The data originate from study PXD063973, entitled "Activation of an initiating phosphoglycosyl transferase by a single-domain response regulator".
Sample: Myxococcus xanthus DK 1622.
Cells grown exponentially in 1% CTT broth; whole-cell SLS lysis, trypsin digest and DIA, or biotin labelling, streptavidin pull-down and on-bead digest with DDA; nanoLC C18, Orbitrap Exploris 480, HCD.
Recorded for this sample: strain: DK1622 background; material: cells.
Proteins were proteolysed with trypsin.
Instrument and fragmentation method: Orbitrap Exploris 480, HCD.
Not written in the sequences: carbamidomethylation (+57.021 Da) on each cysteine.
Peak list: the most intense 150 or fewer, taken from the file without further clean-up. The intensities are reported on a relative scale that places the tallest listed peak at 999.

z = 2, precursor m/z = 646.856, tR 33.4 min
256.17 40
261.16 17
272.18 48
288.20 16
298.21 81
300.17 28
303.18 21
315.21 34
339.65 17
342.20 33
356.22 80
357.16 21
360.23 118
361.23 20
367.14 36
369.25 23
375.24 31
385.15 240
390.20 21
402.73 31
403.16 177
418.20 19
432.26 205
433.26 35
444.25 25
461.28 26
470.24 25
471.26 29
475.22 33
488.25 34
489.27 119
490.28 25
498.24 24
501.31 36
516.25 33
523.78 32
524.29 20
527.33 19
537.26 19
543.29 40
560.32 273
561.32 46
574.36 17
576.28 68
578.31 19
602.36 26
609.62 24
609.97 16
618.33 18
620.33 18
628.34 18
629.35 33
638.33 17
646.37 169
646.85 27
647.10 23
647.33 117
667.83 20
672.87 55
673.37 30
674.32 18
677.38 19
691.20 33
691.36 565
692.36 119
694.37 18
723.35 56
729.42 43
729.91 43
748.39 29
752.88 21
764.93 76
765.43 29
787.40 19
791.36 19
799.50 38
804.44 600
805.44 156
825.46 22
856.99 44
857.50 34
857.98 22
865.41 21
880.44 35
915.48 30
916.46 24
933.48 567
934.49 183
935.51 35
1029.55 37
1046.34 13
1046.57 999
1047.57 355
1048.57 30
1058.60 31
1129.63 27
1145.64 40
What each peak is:
y2 288.20
VLE internal 342.20
LEL internal 356.22
b3 360.23
b3 13C 361.23
y3 375.24
y7^2+ 402.73
y4 432.26
a4 461.28
b4-H2O 471.26
b4 489.27
y5-NH3 543.29
y5 560.32
y5 13C 561.32
a5 574.36
b5 602.36
parent^2+ 646.85
y6 691.36
y6 13C 692.36
y7 804.44
y7 13C 805.44
y8-H2O 915.48
y8-NH3 916.46
y8 933.48
y8 13C 934.49
y9-NH3 1029.55
y9 1046.57
y9 13C 1047.57
y9 13C2 1048.57
y10 1145.64
Proposed sequence: FVLELMQGSLR
How sure: 0.99
Elemental formula: C58H97N15O16S; Theoretical neutral mass: 1291.6958 Da; Matched intensity: 65%; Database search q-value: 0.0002; Protein: Serine-threonine protein kinase (MXAN_1088, Q1DDC5); Position in protein: 319-329; Species: Myxococcus xanthus; Observed mass: 1291.697 Da; Residues the ladder does not order: L10-R11